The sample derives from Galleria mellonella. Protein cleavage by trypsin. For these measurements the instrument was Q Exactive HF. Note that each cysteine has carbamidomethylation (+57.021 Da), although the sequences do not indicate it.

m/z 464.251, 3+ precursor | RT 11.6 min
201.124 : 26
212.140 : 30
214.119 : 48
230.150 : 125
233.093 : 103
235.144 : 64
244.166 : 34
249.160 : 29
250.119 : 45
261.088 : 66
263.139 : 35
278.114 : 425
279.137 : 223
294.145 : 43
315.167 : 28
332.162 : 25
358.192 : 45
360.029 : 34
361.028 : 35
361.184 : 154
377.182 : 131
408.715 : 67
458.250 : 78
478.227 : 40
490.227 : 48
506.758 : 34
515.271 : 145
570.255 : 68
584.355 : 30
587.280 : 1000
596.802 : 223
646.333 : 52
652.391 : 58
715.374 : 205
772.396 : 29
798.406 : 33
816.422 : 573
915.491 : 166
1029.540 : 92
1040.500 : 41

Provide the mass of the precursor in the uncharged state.
Neutral mass: 1389.731 Da; formula: (m/z − 1.00728) × 3.

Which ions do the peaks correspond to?
201.124 int VT; 212.140 int TK-H2O; 214.119 int NV; 230.150 int TK; 235.144 int VY-CO; 250.119 int YN-CO; 263.139 int VY; 278.114 int YN; 294.145 y5^2; 315.167 int NVT; 358.192 y6^2; 361.184 y3; 377.182 int VYN; 408.715 y7^2; 458.250 y8^2; 478.227 int YNVT; 490.227 y4; 506.758 y9-NH3^2; 515.271 y9^2; 570.255 y5-NH3; 587.280 y5; 596.802 y10^2; 646.333 y11^2; 715.374 y6; 798.406 y7-H2O; 816.422 y7; 915.491 y8; 1029.540 y9

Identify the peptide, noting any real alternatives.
{"VVYNVTKPEGER": "almost certain, 99%"}

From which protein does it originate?
apyrase (Apl, A0A3G1T1Q5), residues 457 to 468 (other genes whose proteins hold it: 1).

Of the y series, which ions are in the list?
y3, y4, y5, y6, y7, y8, y9, y10 and y11.